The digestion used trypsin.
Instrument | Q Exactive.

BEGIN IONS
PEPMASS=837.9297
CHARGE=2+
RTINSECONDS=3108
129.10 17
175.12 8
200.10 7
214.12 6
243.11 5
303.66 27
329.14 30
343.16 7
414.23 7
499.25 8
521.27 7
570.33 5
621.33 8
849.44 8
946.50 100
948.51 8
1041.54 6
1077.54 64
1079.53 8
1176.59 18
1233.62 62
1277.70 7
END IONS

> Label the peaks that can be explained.
946.50 y8+, 1077.54 y9+, 1233.62 y11+, 329.14 b4+, 1176.59 y10+, 621.33 y5+, 849.44 y7+, 175.12 y1+, 499.25 b6+, 214.12 b3+

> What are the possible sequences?
GGVDLGVMPVEAFVER
Est. probability: 99%

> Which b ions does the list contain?
b3, b4 and b6.

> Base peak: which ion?
The peak at m/z 946.50 comes from y8+, that is, the last 8 residues (PVEAFVER), charge 1+.

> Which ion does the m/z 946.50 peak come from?
That peak, m/z 946.50, is y8+: the last 8 residues (PVEAFVER), charge 1+.

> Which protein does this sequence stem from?
Threonine--tRNA ligase (thrS, A0AAQ0F8H2, Burkholderia cepacia), residues 611 to 626; it is shared, with other genes numbering 1.